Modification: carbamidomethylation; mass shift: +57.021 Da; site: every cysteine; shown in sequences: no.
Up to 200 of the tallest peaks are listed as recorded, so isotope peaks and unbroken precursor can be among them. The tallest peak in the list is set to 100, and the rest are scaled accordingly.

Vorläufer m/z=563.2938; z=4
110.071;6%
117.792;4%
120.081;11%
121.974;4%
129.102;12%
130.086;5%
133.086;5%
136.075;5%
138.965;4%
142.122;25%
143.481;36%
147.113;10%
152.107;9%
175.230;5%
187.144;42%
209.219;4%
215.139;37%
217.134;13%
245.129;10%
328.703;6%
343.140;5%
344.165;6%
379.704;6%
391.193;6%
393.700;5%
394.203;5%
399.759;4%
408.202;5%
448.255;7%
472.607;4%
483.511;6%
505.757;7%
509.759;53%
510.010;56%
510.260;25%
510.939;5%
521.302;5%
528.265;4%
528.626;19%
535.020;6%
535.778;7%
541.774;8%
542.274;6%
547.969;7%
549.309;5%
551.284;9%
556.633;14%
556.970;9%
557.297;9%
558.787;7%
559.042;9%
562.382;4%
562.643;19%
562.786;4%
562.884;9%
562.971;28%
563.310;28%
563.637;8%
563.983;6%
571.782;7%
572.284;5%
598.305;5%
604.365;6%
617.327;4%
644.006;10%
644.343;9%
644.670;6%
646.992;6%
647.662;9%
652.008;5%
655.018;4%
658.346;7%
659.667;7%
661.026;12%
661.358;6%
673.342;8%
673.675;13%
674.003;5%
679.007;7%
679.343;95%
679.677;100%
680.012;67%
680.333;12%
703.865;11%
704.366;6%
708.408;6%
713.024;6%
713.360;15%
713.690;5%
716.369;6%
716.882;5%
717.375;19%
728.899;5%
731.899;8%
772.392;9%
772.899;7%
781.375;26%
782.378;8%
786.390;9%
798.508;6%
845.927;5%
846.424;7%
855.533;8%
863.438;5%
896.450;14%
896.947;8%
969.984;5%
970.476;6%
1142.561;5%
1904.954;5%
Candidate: not identified

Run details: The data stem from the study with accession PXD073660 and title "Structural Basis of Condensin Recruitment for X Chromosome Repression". The sample was obtained from Caenorhabditis elegans. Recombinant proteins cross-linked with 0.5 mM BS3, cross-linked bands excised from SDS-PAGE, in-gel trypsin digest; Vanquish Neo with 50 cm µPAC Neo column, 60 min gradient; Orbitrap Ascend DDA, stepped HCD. Recorded for this sample: treatment: BS3 cross-linking; dose: 0.5 mM BS3; extract: in-gel trypsin digest of cross-linked bands. The peptides come from proteins digested with trypsin. Data were collected on Orbitrap Ascend.